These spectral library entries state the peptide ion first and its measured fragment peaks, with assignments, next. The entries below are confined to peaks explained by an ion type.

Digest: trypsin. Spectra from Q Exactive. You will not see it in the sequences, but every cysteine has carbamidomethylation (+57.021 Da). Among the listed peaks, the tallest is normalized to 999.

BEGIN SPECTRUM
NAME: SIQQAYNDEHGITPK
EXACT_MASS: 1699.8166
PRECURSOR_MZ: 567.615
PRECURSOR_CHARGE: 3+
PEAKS
102.056=24 imm. E
110.072=163 imm. H
130.087=65 y1-NH3
136.076=570 imm. Y
147.113=142 y1
173.129=999 a2
201.124=91 b2
226.156=96 y2-H2O
239.115=70 int EH-CO
244.166=349 y2
249.160=109 y5-H2O^2
257.125=42 int QQ
267.109=17 int EH
278.114=17 int YN
301.188=40 a3
308.173=16 int HGI
345.214=123 y3
382.209=39 y7-H2O^2
391.207=55 y7^2
409.219=46 int HGIT
515.320=93 y5
587.276=35 y10^2
652.376=82 y6
781.419=33 y7
896.449=38 y8
1010.489=135 y9
1173.549=32 y10
1354.623=24 y12-H2O
END SPECTRUM
Posterior probability: 99%

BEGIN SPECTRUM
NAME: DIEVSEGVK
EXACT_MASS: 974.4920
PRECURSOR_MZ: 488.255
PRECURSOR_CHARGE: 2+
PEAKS
102.055=71 imm. E
129.103=179 y1-H2O
130.087=71 y1-NH3
147.113=123 y1
157.098=14 int GV
169.061=15 int EG-H2O
169.097=18 int VS-H2O
187.072=28 int EG
187.108=12 int VS
199.073=18 int SE-H2O
201.124=999 a2
217.083=54 int SE
229.119=94 b2
246.182=17 y2
274.104=124 int SEG
303.204=131 y3
373.172=28 int VSEG
432.246=24 y4
519.279=181 y5
618.346=36 y6
729.377=33 y7-H2O
730.369=30 y7-NH3
747.387=141 y7
END SPECTRUM
Posterior probability: 99%

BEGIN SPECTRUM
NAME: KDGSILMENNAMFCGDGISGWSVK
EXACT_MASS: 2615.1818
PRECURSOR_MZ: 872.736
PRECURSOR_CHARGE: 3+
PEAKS
102.055=96 imm. E
104.053=469 imm. M
120.081=999 imm. F
129.102=390 y1-H2O
130.086=90 y1-NH3
133.043=171 imm. C(cam)
147.113=332 y1
159.092=178 imm. W
218.060=50 int CG
229.094=122 int NN
246.182=80 y2
308.106=53 int FC
333.214=408 y3
501.264=177 b5
519.299=58 y4
551.766=130 b10^2
576.314=171 y5
587.278=203 b11^2
614.348=289 b6
663.345=781 y6
745.391=197 b7
776.432=101 y7
833.448=301 y8
874.423=65 b8
948.465=83 y9
988.476=74 b9
1005.495=598 y10
1102.508=85 b10
1156.538=106 b11-NH3
1165.513=308 y11
1312.579=263 y12
END SPECTRUM
Posterior probability: 99%

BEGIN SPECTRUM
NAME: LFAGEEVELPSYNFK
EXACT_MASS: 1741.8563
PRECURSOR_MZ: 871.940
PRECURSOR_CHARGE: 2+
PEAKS
101.071=72 int AG-CO
102.055=151 imm. E
120.081=999 imm. F
129.066=49 int AG
129.103=184 y1-H2O
130.087=42 y1-NH3
136.076=269 imm. Y
147.113=181 y1
157.098=60 int PS-CO
167.082=205 int PS-H2O
185.093=181 int PS
187.072=149 int GE
233.166=617 a2
243.134=48 int EL
258.109=156 int AGE
259.092=41 int EE
261.160=347 b2
280.165=131 int LPS-H2O
294.182=70 y2
298.178=65 int LPS
316.115=108 int GEE
332.200=52 b3
387.152=79 int AGEE
391.201=49 y3-NH3
408.225=193 y3
462.198=204 int PSYN
571.289=55 y4
609.264=79 int PSYNF
738.346=118 y6-NH3
755.376=886 y6
868.454=122 y7
997.500=76 y8
END SPECTRUM
Posterior probability: 99%